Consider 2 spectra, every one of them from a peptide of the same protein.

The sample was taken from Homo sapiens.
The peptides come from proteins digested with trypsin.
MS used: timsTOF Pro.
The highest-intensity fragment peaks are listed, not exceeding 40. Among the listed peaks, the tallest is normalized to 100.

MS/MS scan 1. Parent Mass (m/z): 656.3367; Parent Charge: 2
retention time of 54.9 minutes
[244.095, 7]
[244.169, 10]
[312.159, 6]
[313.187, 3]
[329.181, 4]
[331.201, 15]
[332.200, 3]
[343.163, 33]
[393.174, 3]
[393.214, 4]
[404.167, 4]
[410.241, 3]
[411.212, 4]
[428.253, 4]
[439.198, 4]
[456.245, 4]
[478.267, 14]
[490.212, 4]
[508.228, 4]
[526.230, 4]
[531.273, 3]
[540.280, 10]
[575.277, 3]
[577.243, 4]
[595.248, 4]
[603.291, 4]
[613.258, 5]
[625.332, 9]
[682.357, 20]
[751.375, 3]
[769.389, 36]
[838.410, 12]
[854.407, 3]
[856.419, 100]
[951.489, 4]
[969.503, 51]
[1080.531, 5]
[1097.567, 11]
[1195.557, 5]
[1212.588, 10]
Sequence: VDQISSGFFSPK
Certainty: 99%
Fragment ions:
| m/z | ion |
|---|---|
| 244.17 | y2 |
| 331.20 | y3 |
| 478.27 | y4 |
| 625.33 | y5 |
| 682.36 | y6 |
| 769.39 | y7 |
| 856.42 | y8 |
| 969.50 | y9 |
| 1097.57 | y10 |
| 1212.59 | y11 |
| 343.16 | b3 |
| 456.25 | b4 |
| 313.19 | y3-H2O |
| 751.38 | y7-H2O |
| 838.41 | y8-H2O |
| 951.49 | y9-H2O |
| 1080.53 | y10-NH3 |
| 540.28 | y10-H2O^2 |
| 1195.56 | y11-NH3 |
| 428.25 | a4 |
| 244.10 | int DQ |
| 329.18 | int QIS |
| 439.20 | int SGFF |

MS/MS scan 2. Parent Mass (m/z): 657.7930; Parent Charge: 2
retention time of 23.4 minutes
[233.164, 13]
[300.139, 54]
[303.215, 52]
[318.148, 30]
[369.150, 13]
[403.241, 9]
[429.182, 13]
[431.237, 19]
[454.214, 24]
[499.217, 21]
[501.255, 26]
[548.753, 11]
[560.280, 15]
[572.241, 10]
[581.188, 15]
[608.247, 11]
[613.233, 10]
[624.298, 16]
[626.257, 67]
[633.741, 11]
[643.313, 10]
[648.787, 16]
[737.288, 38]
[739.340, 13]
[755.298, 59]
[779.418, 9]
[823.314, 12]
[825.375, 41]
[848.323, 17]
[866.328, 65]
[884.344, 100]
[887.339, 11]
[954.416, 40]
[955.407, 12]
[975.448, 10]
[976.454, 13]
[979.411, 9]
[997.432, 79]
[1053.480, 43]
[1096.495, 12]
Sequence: MSVIEEGDC(+47.98)KR
Certainty: 85%
Fragment ions:
| m/z | ion |
|---|---|
| 303.22 | y2 |
| 454.21 | y3 |
| 626.26 | y5 |
| 755.30 | y6 |
| 884.34 | y7 |
| 997.43 | y8 |
| 499.22 | y8^2 |
| 1096.50 | y9 |
| 548.75 | y9^2 |
| 318.15 | b3 |
| 431.24 | b4 |
| 560.28 | b5 |
| 608.25 | y5-H2O |
| 737.29 | y6-H2O |
| 369.15 | y6-H2O^2 |
| 866.33 | y7-H2O |
| 979.41 | y8-H2O |
| 300.14 | b3-H2O |
| 403.24 | a4 |
| 648.79 | precursor-H2O^2 |

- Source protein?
  Glycogen phosphorylase, brain form (PYGB, P11216).

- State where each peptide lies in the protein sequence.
  MSVIEEGDCKR (429-439), VDQISSGFFSPK (743-754).

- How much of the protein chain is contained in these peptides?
  Sequence coverage: 23/843 residues, 3%.